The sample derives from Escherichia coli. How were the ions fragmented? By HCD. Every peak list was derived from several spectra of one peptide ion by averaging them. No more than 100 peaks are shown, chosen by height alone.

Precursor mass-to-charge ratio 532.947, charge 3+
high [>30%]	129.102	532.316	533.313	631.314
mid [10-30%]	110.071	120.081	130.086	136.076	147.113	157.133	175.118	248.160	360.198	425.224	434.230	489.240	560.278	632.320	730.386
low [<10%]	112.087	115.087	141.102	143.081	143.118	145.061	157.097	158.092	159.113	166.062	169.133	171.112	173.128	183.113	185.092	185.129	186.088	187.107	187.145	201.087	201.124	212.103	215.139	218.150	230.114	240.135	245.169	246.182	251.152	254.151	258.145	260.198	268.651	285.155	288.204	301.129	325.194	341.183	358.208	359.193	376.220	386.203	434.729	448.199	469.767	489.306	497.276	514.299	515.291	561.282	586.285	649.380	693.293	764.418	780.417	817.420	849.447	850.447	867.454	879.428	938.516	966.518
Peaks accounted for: y1 +R (175.118); y3 +GQ (360.198); y4 +E (489.240); y5 +A (560.278); y6 +A (631.314); y7 +V (730.386); y8 +S (817.420); b2 +HL (251.152); b4^2 +RE (268.651); b5 +L (649.380); b5^2 (325.194); b6 +M (780.417); b7 +S (867.454); b7^2 (434.230); b8 +V (966.518); y1-17 (158.092); b7-18 (849.447); b7-18^2 (425.224); a8 (938.516); internal-SVA-18 (240.135); internal-SVA (258.145); H immonium (110.071); R-17 immonium (112.087); b7^2 13C (434.729); y5 13C (561.282); y6 13C (632.320); b7-18 13C (850.447)
Peptide call: HLRELMSVAAEGQR [99%]
PTMs: none
Molecular formula: C66H113N23O21S
Calculated mass: 1595.8202 Da
Matched intensity: 36%
Cleavages seen: 10 of 13
Organism: Escherichia coli
Order taken from the database: H1-L2, R3-E4, G12-Q13